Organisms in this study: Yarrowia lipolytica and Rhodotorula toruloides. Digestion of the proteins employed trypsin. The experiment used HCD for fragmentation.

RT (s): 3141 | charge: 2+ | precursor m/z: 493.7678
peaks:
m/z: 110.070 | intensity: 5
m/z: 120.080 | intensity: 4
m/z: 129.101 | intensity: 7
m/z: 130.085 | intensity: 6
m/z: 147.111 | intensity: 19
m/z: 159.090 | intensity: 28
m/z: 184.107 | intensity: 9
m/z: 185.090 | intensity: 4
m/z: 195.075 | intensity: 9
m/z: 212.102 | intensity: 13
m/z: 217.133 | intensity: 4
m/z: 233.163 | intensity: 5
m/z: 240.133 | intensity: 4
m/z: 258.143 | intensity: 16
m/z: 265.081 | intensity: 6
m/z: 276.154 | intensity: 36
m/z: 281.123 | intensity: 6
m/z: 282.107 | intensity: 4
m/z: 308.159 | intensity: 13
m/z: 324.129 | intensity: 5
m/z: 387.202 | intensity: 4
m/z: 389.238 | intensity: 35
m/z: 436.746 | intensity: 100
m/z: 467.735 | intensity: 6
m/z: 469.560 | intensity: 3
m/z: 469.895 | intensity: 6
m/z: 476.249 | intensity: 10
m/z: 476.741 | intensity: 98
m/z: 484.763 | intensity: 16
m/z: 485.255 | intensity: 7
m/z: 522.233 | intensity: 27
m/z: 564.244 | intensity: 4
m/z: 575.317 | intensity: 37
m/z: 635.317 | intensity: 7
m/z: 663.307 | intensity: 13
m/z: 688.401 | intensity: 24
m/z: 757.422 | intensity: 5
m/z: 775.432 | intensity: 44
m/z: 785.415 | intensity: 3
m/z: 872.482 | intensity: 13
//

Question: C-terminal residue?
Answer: Lysine (K)

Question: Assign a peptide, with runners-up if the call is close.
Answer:
1. NPSLWIEK | firm

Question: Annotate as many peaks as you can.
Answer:
147.111	y1 +K
276.154	y2 +E
389.238	y3 +I
575.317	y4 +W
688.401	y5 +L
775.432	y6 +S
872.482	y7 +P
436.746	y7(2+)
212.102	b2 +NP
129.101	y1-18
130.085	y1-17
258.143	y2-18
757.422	y6-18
195.075	b2-17
281.123	b3-18
282.107	b3-17
184.107	a2
484.763	precursor-18(2+)
485.255	precursor-17(2+)
185.090	internal-PS
387.202	internal-SLW
159.090	W immonium

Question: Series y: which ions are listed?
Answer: y1, y2, y3, y4, y5, y6 and y7.

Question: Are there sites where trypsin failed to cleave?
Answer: No site was missed.

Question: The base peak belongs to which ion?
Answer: The peak at m/z 436.746 is the ion y7(2+), which here means the last 7 residues (PSLWIEK), charge 2+.